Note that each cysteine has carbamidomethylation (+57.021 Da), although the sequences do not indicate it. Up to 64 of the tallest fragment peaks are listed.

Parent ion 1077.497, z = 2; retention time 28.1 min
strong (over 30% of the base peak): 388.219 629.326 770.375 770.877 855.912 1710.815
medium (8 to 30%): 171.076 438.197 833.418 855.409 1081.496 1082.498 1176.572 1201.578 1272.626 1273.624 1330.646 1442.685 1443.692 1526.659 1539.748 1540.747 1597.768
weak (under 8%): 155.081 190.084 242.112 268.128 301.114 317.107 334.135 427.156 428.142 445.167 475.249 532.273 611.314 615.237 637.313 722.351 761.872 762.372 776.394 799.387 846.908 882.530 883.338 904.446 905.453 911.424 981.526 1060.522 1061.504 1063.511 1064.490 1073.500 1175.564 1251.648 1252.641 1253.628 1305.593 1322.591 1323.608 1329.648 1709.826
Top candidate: GSDGQP[Oxidation]GPP[Oxidation]GPP[Oxidation]GTAGFPGSP[Oxidation]GAK, 40%
Neutral mass: 2152.979 Da
Ion assignments: internal PGS at 242.112 | internal P[Oxidation]GP at 268.128 | internal DGQ at 301.114 | b4 at 317.107 | y4 at 388.219 | b5-H2O at 427.156 | b5-NH3 at 428.142 | internal P[Oxidation]GPP[Oxidation]G at 438.197 | b5 at 445.167 | y5 at 475.249 | y6 at 532.273 | y7-H2O at 611.314 | b7 at 615.237 | y7 at 629.326 | y17-NH3(2+) at 761.872 | y17-NH3(2+) iso1 at 762.372 | y17(2+) at 770.375 | y8 at 776.394 | y9 at 833.418 | y19-NH3(2+) at 846.908 | y19(2+) at 855.409 | y10 at 904.446 | y10 iso1 at 905.453 | y13 at 1175.564 | y14 at 1272.626 | y15 at 1329.648 | y16 at 1442.685 | y17 at 1539.748 | y19 at 1709.826

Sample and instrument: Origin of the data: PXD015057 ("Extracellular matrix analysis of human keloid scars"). Organism: Homo sapiens. Experimental condition: material: dermis (de-epithelialized skin); extract: 4 M guanidine hydrochloride (integral ECM fraction). The protein sample was treated with trypsin for digestion. The instrument in this experiment was Q Exactive.